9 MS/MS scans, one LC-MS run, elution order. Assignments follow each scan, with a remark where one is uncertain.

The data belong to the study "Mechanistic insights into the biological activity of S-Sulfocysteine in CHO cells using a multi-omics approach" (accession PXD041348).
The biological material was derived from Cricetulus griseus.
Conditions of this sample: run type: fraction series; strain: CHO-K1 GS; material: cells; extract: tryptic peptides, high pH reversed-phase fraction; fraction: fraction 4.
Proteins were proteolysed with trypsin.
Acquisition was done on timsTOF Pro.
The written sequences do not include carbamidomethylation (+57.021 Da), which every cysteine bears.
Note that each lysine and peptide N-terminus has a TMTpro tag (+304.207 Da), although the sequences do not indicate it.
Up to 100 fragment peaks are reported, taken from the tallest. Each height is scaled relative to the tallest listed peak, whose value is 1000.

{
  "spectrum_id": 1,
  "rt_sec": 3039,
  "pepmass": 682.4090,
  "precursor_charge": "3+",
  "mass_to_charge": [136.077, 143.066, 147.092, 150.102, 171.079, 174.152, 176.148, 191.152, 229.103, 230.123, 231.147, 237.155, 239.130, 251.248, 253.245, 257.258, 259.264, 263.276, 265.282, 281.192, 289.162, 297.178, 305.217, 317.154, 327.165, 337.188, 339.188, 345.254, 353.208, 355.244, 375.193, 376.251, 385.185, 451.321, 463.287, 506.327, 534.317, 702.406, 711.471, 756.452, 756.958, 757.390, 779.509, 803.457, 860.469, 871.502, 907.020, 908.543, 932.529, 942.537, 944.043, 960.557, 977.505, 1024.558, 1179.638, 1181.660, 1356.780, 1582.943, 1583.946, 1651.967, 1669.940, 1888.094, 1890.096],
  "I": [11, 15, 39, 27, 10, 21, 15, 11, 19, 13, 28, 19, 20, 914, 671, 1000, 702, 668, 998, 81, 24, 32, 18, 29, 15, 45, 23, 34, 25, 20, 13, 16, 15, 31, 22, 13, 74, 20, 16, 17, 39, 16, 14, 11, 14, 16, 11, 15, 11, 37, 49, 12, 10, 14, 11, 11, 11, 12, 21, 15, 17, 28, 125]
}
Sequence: ASAPATSSQGKK (confidence 0.90)
Explained intensity: 4%; Order taken from the database: P4-A5, Q9-K11
Annotation:
- 376.251: b1
- 451.321: y1
- 463.287: b2
- 506.327: a3
- 534.317: b3
- 702.406: b5
- 756.452: y9++
- 803.457: b6
- 977.505: b8
- 1582.943: y10
- 1583.946: y10 isotope
- 1651.967: y11-H2O
- 1669.940: y11

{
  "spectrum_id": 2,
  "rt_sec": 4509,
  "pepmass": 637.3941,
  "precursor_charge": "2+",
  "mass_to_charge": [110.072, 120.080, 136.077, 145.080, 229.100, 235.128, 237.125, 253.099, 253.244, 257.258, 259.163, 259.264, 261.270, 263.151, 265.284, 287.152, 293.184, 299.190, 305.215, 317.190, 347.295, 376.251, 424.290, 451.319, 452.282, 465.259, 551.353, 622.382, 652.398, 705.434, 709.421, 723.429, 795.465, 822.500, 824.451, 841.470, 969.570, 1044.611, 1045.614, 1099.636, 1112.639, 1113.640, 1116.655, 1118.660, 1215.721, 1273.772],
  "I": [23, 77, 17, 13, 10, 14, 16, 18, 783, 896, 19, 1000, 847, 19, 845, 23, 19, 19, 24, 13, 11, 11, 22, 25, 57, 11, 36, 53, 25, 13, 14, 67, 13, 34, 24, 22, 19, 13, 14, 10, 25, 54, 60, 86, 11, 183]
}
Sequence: FLGSGGK (confidence 0.90)
Explained intensity: 9%; Order taken from the database: L2-G3
Annotation:
- 120.080: imm(F)
- 305.215: intact tag
- 424.290: a1
- 451.319: y1
- 452.282: b1
- 622.382: b3
- 652.398: y4
- 709.421: b4
- 822.500: y6
- 1273.772: parent

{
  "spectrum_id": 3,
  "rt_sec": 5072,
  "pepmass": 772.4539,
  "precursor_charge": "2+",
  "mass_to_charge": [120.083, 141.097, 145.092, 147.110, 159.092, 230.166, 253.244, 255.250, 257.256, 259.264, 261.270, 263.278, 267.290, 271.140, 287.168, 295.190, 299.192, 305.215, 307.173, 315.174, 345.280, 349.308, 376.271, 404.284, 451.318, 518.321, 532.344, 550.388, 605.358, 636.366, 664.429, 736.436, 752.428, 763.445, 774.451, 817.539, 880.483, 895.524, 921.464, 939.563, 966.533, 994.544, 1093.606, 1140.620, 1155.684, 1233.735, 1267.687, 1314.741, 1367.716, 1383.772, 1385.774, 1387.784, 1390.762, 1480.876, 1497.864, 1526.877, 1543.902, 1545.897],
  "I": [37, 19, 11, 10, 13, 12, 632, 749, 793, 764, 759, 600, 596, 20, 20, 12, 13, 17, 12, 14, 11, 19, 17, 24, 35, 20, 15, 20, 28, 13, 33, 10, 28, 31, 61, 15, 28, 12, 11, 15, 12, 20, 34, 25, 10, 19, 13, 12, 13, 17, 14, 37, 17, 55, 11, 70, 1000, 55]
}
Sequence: VNSFQNVK (confidence 0.90)
Explained intensity: 20%; Order taken from the database: none
Annotation:
- 120.083: imm(F)
- 305.215: intact tag
- 404.284: b1
- 451.318: y1
- 518.321: b2
- 550.388: y2
- 605.358: b3
- 664.429: y3
- 752.428: b4
- 763.445: parent-H2O++
- 880.483: b5
- 939.563: y5
- 966.533: a6
- 994.544: b6
- 1093.606: b7
- 1140.620: y7
- 1543.902: parent

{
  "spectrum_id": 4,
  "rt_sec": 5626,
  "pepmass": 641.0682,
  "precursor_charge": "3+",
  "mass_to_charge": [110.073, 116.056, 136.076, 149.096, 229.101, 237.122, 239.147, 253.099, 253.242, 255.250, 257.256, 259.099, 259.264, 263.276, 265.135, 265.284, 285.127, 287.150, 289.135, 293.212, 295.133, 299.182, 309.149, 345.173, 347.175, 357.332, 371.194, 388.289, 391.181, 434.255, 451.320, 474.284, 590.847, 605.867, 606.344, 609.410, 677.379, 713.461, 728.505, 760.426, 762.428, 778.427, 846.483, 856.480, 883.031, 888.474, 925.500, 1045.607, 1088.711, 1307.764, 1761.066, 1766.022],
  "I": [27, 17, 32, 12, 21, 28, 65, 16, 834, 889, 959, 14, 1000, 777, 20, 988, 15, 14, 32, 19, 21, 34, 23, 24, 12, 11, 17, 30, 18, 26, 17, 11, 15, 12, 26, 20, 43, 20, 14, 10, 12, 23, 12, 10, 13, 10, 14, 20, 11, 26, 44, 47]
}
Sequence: ETAATFLKK (confidence 0.90)
Explained intensity: 2%; Order taken from the database: T2-A3, L7-K8
Annotation:
- 434.255: b1
- 451.320: y1
- 606.344: b3
- 677.379: b4
- 778.427: b5
- 925.500: b6

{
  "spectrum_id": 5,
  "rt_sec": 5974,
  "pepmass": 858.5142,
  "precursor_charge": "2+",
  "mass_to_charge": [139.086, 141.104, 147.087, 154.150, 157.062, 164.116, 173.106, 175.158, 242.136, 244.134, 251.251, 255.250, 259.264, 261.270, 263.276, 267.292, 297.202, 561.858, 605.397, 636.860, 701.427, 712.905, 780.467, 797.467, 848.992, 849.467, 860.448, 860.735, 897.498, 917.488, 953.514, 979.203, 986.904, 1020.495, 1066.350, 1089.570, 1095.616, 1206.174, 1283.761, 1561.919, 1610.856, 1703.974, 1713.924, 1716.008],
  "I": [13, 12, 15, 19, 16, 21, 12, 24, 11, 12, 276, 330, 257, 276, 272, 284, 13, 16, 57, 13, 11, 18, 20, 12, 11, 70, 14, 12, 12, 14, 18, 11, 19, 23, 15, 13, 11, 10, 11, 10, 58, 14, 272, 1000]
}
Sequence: QYLSTTLGPK (confidence 0.90)
Explained intensity: 30%; Order taken from the database: Y2-T5, T6-L7, G8-K10
Annotation:
- 605.397: y3
- 897.498: b5
- 1283.761: y9
- 1716.008: parent

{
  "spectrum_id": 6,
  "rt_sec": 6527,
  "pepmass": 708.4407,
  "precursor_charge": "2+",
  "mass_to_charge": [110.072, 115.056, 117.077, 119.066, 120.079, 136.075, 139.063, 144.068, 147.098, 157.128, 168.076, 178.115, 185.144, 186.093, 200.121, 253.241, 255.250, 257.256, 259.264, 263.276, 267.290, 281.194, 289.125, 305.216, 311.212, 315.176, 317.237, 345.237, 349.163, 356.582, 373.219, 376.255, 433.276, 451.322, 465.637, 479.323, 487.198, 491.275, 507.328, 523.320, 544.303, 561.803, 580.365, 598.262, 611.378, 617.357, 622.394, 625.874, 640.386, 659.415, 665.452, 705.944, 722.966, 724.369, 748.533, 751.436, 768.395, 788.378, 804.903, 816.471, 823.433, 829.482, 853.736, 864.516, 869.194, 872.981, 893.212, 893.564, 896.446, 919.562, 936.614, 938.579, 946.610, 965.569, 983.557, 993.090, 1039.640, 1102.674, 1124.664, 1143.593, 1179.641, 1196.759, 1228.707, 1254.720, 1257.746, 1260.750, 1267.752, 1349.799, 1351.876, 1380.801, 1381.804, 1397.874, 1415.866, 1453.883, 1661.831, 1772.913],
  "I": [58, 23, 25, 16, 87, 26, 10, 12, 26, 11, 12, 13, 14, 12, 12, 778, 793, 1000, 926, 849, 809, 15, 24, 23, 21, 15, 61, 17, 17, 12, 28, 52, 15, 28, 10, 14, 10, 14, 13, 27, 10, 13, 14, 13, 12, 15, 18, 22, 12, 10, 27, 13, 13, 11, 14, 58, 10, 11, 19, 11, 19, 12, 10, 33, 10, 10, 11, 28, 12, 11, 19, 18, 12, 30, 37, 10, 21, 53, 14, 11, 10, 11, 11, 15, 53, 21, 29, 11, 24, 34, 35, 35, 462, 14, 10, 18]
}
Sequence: AFVELTK (confidence 0.90)
Explained intensity: 6%; Order taken from the database: none
Annotation:
- 120.079: imm(F)
- 305.216: intact tag
- 376.255: b1
- 451.322: y1
- 523.320: b2
- 622.394: b3
- 665.452: y3
- 751.436: b4
- 864.516: b5
- 893.564: y5
- 965.569: b6

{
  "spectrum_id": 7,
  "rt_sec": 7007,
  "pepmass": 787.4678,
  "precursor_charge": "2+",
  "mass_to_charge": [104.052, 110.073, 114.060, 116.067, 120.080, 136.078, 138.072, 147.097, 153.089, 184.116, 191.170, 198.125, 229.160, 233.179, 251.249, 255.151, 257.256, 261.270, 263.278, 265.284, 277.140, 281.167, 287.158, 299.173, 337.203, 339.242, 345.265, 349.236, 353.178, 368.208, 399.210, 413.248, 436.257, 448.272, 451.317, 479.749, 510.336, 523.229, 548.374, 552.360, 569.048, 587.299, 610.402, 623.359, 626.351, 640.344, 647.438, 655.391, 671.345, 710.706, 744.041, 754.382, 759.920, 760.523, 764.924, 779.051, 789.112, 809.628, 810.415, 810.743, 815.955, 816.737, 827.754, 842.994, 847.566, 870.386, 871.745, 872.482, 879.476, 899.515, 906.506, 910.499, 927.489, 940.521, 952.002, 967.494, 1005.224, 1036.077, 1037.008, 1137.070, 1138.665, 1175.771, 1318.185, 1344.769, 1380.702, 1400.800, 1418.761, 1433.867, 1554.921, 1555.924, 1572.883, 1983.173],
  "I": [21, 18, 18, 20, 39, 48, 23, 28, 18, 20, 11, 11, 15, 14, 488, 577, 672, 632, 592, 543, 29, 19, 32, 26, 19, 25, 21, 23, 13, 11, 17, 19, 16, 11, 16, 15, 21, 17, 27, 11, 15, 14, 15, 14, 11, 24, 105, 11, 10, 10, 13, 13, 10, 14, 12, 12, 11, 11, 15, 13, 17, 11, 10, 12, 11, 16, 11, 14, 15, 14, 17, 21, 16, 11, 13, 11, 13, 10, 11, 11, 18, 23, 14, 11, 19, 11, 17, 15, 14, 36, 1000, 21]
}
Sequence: MFGSSLPVK (confidence 0.90)
Explained intensity: 5%; Order taken from the database: F2-G3, P7-V8
Annotation:
- 104.052: imm(M)
- 120.080: imm(F)
- 436.257: b1
- 451.317: y1
- 640.344: b3
- 647.438: y3
- 760.523: y4
- 847.566: y5
- 927.489: b6
- 1138.665: y8

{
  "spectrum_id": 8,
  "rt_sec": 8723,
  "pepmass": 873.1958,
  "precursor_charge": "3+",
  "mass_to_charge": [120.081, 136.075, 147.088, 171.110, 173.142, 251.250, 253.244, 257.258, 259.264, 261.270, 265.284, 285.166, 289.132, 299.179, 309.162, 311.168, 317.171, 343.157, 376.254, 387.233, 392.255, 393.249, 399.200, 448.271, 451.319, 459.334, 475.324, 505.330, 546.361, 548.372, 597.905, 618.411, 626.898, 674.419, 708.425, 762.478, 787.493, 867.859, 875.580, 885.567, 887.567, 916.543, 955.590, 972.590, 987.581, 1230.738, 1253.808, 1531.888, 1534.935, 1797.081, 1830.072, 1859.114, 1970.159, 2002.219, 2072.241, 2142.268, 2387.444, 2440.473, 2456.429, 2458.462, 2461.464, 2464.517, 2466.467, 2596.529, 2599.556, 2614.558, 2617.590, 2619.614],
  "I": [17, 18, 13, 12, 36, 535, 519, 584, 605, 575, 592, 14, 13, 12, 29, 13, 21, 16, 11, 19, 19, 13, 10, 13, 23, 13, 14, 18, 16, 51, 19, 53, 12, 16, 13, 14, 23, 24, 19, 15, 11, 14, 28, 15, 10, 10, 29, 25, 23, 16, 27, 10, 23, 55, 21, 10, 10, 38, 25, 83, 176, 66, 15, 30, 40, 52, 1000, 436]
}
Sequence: AVAQIVTVYDKLQEK (confidence 0.90)
Explained intensity: 21%; Order taken from the database: V6-V8, Y9-D10, Q13-E14
Annotation:
- 136.075: imm(Y)
- 376.254: b1
- 451.319: y1
- 475.324: b2
- 546.361: b3
- 618.411: y5-H2O++
- 674.419: b4
- 708.425: y3
- 787.493: b5
- 955.590: b12++
- 972.590: y11++
- 1253.808: y5
- 1531.888: y7
- 1797.081: b11
- 2072.241: y12
- 2617.590: parent

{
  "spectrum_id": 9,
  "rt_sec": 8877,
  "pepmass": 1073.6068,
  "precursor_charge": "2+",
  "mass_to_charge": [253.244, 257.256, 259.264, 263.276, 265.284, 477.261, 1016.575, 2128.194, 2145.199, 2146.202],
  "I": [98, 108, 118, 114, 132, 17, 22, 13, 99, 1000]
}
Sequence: GDPVASVLSPYFGTK (confidence 0.60)
Annotation:
- 477.261: b2
- 1016.575: y6
- 2146.202: parent